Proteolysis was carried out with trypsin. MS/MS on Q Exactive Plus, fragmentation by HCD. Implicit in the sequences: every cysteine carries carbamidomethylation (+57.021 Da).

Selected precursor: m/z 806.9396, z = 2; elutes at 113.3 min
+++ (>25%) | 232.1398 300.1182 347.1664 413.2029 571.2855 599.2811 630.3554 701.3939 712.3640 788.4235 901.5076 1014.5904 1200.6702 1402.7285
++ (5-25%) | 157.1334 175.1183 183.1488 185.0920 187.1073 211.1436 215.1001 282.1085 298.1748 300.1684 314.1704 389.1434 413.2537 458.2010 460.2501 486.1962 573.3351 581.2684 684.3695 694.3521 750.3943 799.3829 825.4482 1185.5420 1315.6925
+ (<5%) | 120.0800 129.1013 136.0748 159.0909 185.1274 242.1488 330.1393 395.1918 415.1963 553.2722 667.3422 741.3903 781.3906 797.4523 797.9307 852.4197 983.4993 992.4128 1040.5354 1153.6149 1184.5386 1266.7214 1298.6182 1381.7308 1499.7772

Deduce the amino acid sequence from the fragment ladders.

The precursor ion at m/z 806.9396 carries charge 2+, so its neutral mass is 1611.865 Da.

y ladder, read from the C-terminal end, beginning with water plus a proton (19.018):
y1 175.1183: +156.1005 = R
y2 232.1398: +57.0215 = G
y3 347.1664: +115.0266 = a mass that would fit D
y4 460.2501: +113.0837 = L/I
y5 573.3351: +113.0850 = L/I
y6 630.3554: +57.0203 = G
y7 701.3939: +71.0385 = A
y8 788.4235: +87.0296 = S
y9 901.5076: +113.0841 = L/I
y10 1014.5904: +113.0828 = L/I
y11 1200.6702: +186.0798 = W
y12 1315.6925: +115.0223 = D
y13 1402.7285: +87.0360 = S
y14 1499.7772: +97.0487 = P
From the last y ion to the intact peptide (MH+): 113.09 = L/I

Here is the b series, read from the N-terminus and starting from a proton (1.007):
b2 211.1436: +210.1363 = a gap (could be L/I + P, in either order)
b3 298.1748: +87.0312 = S
b4 413.2029: +115.0281 = D
b5 599.2811: +186.0782 = W
b6 712.3640: +113.0829 = L/I
b7 825.4482: +113.0842 = L/I
b(n) 1040.5354: +215.0872 = a gap (could be N + T, or Q + S, in either order)
b(n) 1153.6149: +113.0795 = L/I
b(n) 1381.7308: +228.1159 = a gap (could be D + L/I, or E + V, in either order)
The last b ion falls 213.13 short of MH+ minus water, which corresponds to a gap (could be G + R, or N + V, in either order)

That gives LPSDWLLSAGLL{115.0266}GR; these steps do not settle the rest. Each L may be isoleucine.

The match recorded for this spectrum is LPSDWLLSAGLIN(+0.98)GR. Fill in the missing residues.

115.0266: N(+0.98), 115.027 by calculation
Its calculated mass is 1611.862 Da, and the precursor gives 1611.865.

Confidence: 99%
Annotation:
ion	m/z
y1	175.1183
y2	232.1398
y3	347.1664
y4	460.2501
y5	573.3351
y6	630.3554
y7	701.3939
y8	788.4235
y9	901.5076
y10	1014.5904
y11	1200.6702
y12	1315.6925
y13	1402.7285
y14	1499.7772
y14++	750.3943
b2	211.1436
b3	298.1748
b4	413.2029
b5	599.2811
b6	712.3640
b7	825.4482
b10	1040.5354
b11	1153.6149
b13	1381.7308
y3-NH3	330.1393
y7-NH3	684.3695
y14-H2O++	741.3903
b4-H2O	395.1918
b5-H2O	581.2684
b6-H2O	694.3521
a2	183.1488
a5	571.2855
a7	797.4523
prec-H2O++	797.9307
PS internal	185.0920
AGL internal	242.1488
PSD-H2O internal	282.1085
PSD internal	300.1182
WL internal	300.1684
SDW internal	389.1434
WLL internal	413.2537
DWL internal	415.1963
PSDW internal	486.1962
immonium W	159.0909